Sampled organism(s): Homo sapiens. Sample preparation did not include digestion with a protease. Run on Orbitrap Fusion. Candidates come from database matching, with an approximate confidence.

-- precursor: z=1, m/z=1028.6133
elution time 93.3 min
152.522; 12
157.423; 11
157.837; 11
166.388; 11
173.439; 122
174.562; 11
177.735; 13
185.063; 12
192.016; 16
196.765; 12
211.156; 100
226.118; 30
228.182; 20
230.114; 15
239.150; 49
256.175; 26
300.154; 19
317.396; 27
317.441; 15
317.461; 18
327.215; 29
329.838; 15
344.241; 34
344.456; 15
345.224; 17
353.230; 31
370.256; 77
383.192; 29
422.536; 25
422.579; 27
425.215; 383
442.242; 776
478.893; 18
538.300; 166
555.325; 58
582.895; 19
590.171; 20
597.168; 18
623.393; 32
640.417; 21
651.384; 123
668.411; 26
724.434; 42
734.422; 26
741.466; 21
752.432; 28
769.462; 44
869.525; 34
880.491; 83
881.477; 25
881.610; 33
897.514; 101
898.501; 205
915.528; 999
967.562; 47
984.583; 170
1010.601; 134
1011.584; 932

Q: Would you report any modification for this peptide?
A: None to report.

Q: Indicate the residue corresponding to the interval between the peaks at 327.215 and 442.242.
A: Spacing 115.027 -> aspartate (D), residue mass 115.027.

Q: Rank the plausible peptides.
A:
#1 RVADILTQL, 99%

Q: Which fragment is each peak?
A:
m/z 256.175: b2+ +RV
m/z 327.215: b3+ +A
m/z 442.242: b4+ +D
m/z 555.325: b5+ +I
m/z 668.411: b6+ +L
m/z 769.462: b7+ +T
m/z 897.514: b8+ +Q
m/z 425.215: b4-NH3+
m/z 538.300: b5-NH3+
m/z 651.384: b6-NH3+
m/z 752.432: b7-NH3+
m/z 880.491: b8-NH3+
m/z 228.182: a2+
m/z 640.417: a6+
m/z 741.466: a7+
m/z 869.525: a8+
m/z 1010.601: precursor-H2O+
m/z 1011.584: precursor-NH3+
m/z 230.114: int(TQ)
m/z 300.154: int(ADI)

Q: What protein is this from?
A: Apoptosis inhibitor 5 (API5, Q9BZZ5), residues 97 to 105.

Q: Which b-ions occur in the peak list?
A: b2, b3, b4, b5, b6, b7 and b8.